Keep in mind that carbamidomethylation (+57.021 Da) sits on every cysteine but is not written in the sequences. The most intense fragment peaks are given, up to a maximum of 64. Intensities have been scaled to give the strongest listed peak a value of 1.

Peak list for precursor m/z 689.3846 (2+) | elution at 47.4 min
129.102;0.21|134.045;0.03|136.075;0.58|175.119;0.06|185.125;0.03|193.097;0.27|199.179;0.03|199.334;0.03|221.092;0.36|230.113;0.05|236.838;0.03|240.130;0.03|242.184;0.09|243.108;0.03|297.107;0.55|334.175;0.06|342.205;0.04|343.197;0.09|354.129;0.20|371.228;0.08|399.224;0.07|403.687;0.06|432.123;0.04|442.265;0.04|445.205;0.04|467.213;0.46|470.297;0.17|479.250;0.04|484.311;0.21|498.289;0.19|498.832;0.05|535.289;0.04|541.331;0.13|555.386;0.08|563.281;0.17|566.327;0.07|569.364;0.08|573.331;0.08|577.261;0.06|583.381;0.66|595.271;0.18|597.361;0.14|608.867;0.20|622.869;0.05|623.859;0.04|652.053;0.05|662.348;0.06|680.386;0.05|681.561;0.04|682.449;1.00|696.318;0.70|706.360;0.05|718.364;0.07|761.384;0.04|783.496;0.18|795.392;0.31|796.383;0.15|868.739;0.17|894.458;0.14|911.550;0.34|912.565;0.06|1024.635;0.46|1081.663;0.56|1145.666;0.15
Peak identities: 134.045 is y1 | 297.107 is y2 | 354.129 is y3 | 467.213 is y4 | 595.271 is y5 | 696.318 is y6 | 795.392 is y7 | 894.458 is y8 | 242.184 is b2 | 371.228 is b3 | 484.311 is b4 | 583.381 is b5 | 682.449 is b6 | 783.496 is b7 | 911.550 is b8 | 1024.635 is b9 | 1081.663 is b10 | 541.331 is b10++ | 622.869 is b11++ | 577.261 is y5-H2O | 555.386 is a5 | 680.386 is precursor-H2O++ | 193.097 is int GY-CO | 221.092 is int GY | 230.113 is int TQ | 334.175 is int LGY | 343.197 is int TQL | 442.265 is int VTQL | 470.297 is int KELV | 136.075 is Imm-Y
Rank 1: IKELVVTQLGYD
Reliability: almost certain
Mods: none
Molecular formula: C63H104N14O20
Precursor mass error: -0.4 ppm
Intensity explained: 75%
Bond coverage: 10 of 11
Protein match: ATP-dependent 6-phosphofructokinase, platelet type (PFKP, Q01813)
Taxon: Homo sapiens
Order not shown by the fragments: I1-K2

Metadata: Organism of origin: Homo sapiens. Fragmentation was carried out by HCD.